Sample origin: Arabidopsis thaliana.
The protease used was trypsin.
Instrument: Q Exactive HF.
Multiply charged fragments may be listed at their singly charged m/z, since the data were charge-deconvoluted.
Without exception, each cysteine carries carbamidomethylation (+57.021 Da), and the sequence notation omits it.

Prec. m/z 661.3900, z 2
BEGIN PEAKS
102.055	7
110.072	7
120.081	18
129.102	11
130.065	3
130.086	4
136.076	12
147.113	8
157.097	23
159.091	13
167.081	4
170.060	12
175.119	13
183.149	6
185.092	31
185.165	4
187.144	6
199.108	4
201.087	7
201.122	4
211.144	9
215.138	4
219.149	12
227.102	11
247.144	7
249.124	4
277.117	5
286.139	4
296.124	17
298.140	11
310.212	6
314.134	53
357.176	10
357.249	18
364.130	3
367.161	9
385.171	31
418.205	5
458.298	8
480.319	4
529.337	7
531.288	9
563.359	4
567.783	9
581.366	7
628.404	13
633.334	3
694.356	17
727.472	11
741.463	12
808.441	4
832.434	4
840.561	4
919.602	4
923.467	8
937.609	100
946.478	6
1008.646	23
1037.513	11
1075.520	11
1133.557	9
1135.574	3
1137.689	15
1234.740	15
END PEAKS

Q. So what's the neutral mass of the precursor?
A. A neutral mass of 1320.765 Da follows from (m/z − 1.00728) × 2.

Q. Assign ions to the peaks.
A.
147.113 y1 +K
357.249 y3 +PL
458.298 y4 +T
529.337 y5 +A
628.404 y6 +V
727.472 y7 +V
840.561 y8 +L
937.609 y9 +P
1008.646 y10 +A
1137.689 y11 +E
1234.740 y12 +P
185.092 b2 +SP
314.134 b3 +E
385.171 b4 +A
129.102 y1-H2O
130.086 y1-NH3
919.602 y9-H2O
167.081 b2-H2O
296.124 b3-H2O
367.161 b4-H2O
157.097 a2
286.139 a3
357.176 a4
183.149 int(PL-CO)
199.108 int(TP)
201.087 int(EA)
211.144 int(PL)
227.102 int(PE)
298.140 int(PEA)
310.212 int(PLV)
480.319 int(PLVVA)
581.366 int(PLVVAT)
102.055 imm(E)

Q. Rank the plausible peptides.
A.
1. SPEAPLVVATPLK: firm

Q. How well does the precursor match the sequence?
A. By calculation the m/z is 661.3899, which means an error of +0.1 ppm.

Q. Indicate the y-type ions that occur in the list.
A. y1, y3, y4, y5, y6, y7, y8, y9, y10, y11 and y12.

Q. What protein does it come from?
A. Uncharacterized protein (C24_LOCUS13173, A0A5S9XDM0), residues 626 to 638; it is shared, with other genes numbering 3.